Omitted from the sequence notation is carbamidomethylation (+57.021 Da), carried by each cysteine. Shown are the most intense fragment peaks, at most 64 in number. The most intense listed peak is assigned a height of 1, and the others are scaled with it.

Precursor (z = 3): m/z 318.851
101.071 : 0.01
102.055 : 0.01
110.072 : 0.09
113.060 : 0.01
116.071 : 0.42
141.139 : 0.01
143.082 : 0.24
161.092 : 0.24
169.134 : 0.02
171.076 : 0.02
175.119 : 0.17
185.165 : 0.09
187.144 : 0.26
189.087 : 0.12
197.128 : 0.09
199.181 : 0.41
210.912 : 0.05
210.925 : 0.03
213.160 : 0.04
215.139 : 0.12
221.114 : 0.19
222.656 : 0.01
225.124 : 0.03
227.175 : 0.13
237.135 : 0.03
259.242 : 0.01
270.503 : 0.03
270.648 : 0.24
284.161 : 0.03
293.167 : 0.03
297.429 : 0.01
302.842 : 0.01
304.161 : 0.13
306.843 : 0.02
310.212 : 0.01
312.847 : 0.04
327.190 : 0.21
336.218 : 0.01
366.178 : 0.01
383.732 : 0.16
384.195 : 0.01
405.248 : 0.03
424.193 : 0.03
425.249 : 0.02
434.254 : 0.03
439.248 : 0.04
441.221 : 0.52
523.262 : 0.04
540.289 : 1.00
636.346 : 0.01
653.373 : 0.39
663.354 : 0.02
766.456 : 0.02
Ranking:
  STLIVHER: 0.99
PTMs: none
Calculated mass: 953.5294 Da
Share of listed intensity explained: 82%
Backbone bonds with an ion: 7 of 7
Species: Homo sapiens
Observed mass: 953.531 Da
Annotation: 540.289 = y4, 441.221 = y3, 199.181 = int LI-CO, 653.373 = y5, 187.144 = int TL-CO, 270.648 = y4++, 161.092 = a2, 327.190 = y5++, 221.114 = y3++, 175.119 = y1, 383.732 = y6++, 227.175 = int LI, 304.161 = y2, 189.087 = b2, 215.139 = int TL, 197.128 = int TL-H2O, 110.072 = immonium H, 185.165 = int IV-CO, 312.847 = p-H2O+++, 213.160 = int IV, 523.262 = y4-NH3, 424.193 = y3-NH3, 237.135 = int VH, 434.254 = y7++, 284.161 = b3-H2O, 171.076 = b2-H2O, 425.249 = y7-H2O++, 766.456 = y6, 366.178 = int VHE, 636.346 = y5-NH3, 102.055 = immonium E

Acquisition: Species: Homo sapiens. Experimental condition: strain: U2OS; material: cells; method: Q Exactive HF; fraction: F2. Proteins were proteolysed with trypsin. Fragmentation = HCD.